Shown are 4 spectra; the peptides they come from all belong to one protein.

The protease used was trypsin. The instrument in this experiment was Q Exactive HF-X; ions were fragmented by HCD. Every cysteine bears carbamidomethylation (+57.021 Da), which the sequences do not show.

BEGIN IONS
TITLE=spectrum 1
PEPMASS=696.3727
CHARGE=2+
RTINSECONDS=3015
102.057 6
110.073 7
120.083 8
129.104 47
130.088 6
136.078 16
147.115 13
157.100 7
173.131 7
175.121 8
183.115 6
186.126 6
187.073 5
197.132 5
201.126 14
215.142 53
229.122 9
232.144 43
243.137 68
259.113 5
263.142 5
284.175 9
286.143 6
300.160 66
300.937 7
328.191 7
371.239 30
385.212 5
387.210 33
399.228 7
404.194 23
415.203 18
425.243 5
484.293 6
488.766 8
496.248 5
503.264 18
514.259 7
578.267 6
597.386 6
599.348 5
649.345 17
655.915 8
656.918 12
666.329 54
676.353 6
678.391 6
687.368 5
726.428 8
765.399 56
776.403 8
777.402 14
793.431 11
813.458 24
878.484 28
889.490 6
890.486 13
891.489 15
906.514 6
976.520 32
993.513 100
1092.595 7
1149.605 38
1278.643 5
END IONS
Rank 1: LEGVN(deam)LVYVGDGR
Conf.: confident, 99%
Peak annotations: 102.057 -> imm. E, 129.104 -> internal GV-CO, 136.078 -> imm. Y, 157.100 -> internal GV, 175.121 -> y1, 187.073 -> internal EG, 201.126 -> internal N(deam)L-CO, 215.142 -> a2, 229.122 -> internal N(deam)L, 232.144 -> y2, 243.137 -> b2, 263.142 -> internal VY, 286.143 -> internal EGV, 300.160 -> b3, 328.191 -> internal VN(deam)L, 385.212 -> internal GVN(deam)L, 399.228 -> b4, 404.194 -> y4, 496.248 -> b5-H2O, 503.264 -> y5, 514.259 -> b5, 666.329 -> y6, 687.368 -> precursor-H2O++, 765.399 -> y7, 878.484 -> y8, 993.513 -> y9, 1149.605 -> y11, 1278.643 -> y12

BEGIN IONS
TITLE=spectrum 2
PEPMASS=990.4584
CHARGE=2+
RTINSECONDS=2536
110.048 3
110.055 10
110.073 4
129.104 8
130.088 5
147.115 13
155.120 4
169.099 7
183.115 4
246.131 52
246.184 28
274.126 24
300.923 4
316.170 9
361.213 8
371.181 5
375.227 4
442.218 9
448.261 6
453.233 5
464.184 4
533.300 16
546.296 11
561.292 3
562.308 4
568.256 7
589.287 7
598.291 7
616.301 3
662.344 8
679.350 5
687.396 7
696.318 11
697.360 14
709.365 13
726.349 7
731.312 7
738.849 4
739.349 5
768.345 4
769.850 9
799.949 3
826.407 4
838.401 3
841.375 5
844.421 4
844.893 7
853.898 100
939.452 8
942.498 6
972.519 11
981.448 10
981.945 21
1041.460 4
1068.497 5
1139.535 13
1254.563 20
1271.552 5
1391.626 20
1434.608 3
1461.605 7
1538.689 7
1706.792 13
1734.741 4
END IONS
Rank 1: CLPAFHDAETEYGQDVK
Conf.: confident, 99%
Peak annotations: 110.073 -> imm. H, 129.104 -> y1-H2O, 130.088 -> y1-NH3, 147.115 -> y1, 169.099 -> internal PA, 246.131 -> a2, 246.184 -> y2, 274.126 -> b2, 316.170 -> internal PAF, 361.213 -> y3, 371.181 -> b3, 442.218 -> b4, 453.233 -> internal PAFH, 464.184 -> internal YGQD, 546.296 -> y5, 561.292 -> a5, 568.256 -> internal PAFHD, 589.287 -> b5, 696.318 -> y12++, 709.365 -> y6, 726.349 -> b6, 769.850 -> y13++, 838.401 -> y7, 841.375 -> b7, 844.893 -> y15-H2O++, 853.898 -> y15++, 939.452 -> y8, 981.448 -> precursor-H2O++, 981.945 -> precursor-NH3++, 1041.460 -> b9, 1068.497 -> y9, 1139.535 -> y10, 1254.563 -> y11, 1271.552 -> b11, 1391.626 -> y12, 1434.608 -> b12, 1538.689 -> y13, 1706.792 -> y15, 1734.741 -> b15

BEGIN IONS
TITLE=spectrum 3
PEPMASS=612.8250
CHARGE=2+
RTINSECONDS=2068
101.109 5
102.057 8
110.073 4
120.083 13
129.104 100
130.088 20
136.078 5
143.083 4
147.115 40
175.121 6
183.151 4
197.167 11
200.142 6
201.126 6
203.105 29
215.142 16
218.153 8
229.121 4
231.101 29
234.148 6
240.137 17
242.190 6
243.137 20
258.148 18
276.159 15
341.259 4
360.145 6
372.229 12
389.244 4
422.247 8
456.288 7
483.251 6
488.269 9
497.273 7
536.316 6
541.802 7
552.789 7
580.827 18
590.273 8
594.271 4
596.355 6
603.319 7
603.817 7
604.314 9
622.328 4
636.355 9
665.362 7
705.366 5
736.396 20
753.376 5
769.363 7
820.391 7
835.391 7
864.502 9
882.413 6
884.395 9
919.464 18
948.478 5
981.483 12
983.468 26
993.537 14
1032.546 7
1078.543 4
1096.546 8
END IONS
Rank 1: KIVDM(ox)AEGFAK
Conf.: confident, 99%
Peak annotations: 101.109 -> a1, 102.057 -> imm. E, 120.083 -> imm. F, 129.104 -> y1-H2O, 130.088 -> y1-NH3, 147.115 -> y1, 200.142 -> y2-H2O, 201.126 -> y2-NH3, 218.153 -> y2, 242.190 -> b2, 341.259 -> b3, 422.247 -> y4, 456.288 -> b4, 580.827 -> precursor-CH4SO++, 603.319 -> b5, 603.817 -> precursor-H2O++, 604.314 -> precursor-NH3++, 622.328 -> y6, 705.366 -> y7-CH4SO, 769.363 -> y7, 820.391 -> y8-CH4SO, 884.395 -> y8, 919.464 -> y9-CH4SO, 983.468 -> y9, 1032.546 -> y10-CH4SO, 1078.543 -> b10, 1096.546 -> y10

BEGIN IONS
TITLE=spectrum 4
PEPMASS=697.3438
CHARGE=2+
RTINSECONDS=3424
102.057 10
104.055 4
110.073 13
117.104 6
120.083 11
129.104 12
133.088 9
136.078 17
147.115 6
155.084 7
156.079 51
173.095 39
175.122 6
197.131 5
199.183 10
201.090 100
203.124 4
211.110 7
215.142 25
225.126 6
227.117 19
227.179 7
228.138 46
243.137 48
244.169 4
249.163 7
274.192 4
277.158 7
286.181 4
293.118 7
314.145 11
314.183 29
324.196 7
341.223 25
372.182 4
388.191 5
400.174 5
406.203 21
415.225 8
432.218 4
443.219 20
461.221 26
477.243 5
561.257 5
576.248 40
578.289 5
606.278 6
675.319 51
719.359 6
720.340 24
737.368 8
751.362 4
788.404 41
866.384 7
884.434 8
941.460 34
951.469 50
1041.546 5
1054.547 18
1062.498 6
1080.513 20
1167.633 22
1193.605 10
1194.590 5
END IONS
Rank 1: AELEYLVDFSAH
Conf.: confident, 99%
Peak annotations: 102.057 -> imm. E, 110.073 -> imm. H, 120.083 -> imm. F, 136.078 -> imm. Y, 156.079 -> y1, 173.095 -> a2, 201.090 -> b2, 215.142 -> internal EL-CO, 225.126 -> internal EL-H2O, 227.117 -> y2, 243.137 -> internal EL, 249.163 -> internal YL-CO, 277.158 -> internal YL, 286.181 -> a3, 293.118 -> internal EY, 372.182 -> internal ELE, 388.191 -> internal LEY-H2O, 406.203 -> internal LEY, 415.225 -> a4, 443.219 -> b4, 461.221 -> y4, 576.248 -> y5, 578.289 -> a5, 606.278 -> b5, 675.319 -> y6, 788.404 -> y7, 951.469 -> y8, 1062.498 -> y9-H2O, 1080.513 -> y9, 1193.605 -> y10

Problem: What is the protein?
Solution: Ornithine carbamoyltransferase (argF, A0AAW8R9Z6, Carnobacterium divergens).

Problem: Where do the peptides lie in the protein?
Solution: AELEYLVDFSAH (20-31), LEGVNLVYVGDGR (154-166), KIVDMAEGFAK (197-207), CLPAFHDAETEYGQDVK (273-289).

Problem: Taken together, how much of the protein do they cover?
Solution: They cover 16% of the protein, 53 of its 338 residues.